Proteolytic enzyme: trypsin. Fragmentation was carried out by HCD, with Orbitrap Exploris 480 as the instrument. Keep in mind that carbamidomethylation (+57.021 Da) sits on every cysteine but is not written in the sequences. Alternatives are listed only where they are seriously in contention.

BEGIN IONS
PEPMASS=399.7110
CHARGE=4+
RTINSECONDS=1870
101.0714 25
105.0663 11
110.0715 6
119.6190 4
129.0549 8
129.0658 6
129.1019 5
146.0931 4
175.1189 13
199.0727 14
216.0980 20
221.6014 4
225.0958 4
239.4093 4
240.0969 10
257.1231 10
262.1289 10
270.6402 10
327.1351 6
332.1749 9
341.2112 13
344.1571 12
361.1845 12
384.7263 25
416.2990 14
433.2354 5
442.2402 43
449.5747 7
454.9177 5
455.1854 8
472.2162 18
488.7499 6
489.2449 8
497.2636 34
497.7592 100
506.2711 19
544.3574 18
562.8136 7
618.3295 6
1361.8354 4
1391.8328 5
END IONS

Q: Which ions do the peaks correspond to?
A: 497.76 [y8-NH3^2+], 442.24 [y7^2+], 497.26 [y8-H2O^2+], 384.73 [y6^2+], 101.07 [immonium Q], 216.10 [b2], 506.27 [y8^2+], 472.22 [b4], 544.36 [y4], 199.07 [b2-NH3], 416.30 [y3], 175.12 [y1], 341.21 [y5^2+], 344.16 [b3], 257.12 [int QQ], 455.19 [b4-NH3], 562.81 [y9^2+], 110.07 [immonium H], 618.33 [y10-NH3^2+], 433.24 [y7-H2O^2+]

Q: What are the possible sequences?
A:
- SQQQLQDSHQKIR (99%)

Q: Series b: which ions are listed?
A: b2, b3 and b4.

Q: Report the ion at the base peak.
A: For m/z 497.7592, the assignment is y8-NH3^2+: the last 8 residues (QDSHQKIR), charge 2+ after loss of ammonia.

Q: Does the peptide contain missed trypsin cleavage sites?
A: Yes, 1; the enzyme did not cut after K11.